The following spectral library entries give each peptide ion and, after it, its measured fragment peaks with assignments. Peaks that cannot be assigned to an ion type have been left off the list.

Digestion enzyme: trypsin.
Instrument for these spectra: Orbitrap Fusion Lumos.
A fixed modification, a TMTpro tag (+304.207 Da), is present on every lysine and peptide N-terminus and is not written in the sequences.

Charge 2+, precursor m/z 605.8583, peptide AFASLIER
- 175.118 | 1.00 [y1]
- 287.134 | 0.21 [y2-NH3]
- 304.161 | 0.15 [y2]
- 305.214 | 0.34 [cleaved tag]
- 348.256 | 0.15 [a1]
- 376.251 | 0.52 [b1]
- 400.217 | 0.11 [y3-NH3]
- 417.245 | 0.13 [y3]
- 523.318 | 0.23 [b2]
- 594.354 | 0.38 [b3]
- 596.852 | 0.21 [p-H2O^2+]
- 617.361 | 0.13 [y5]
- 663.377 | 0.35 [b4-H2O]
- 681.388 | 0.85 [b4]
- 688.396 | 0.23 [y6]
- 766.475 | 0.13 [a5]
- 776.461 | 0.29 [b5-H2O]
- 794.470 | 0.94 [b5]
- 835.463 | 0.40 [y7]
- 907.555 | 0.24 [b6]
Probability correct: 99%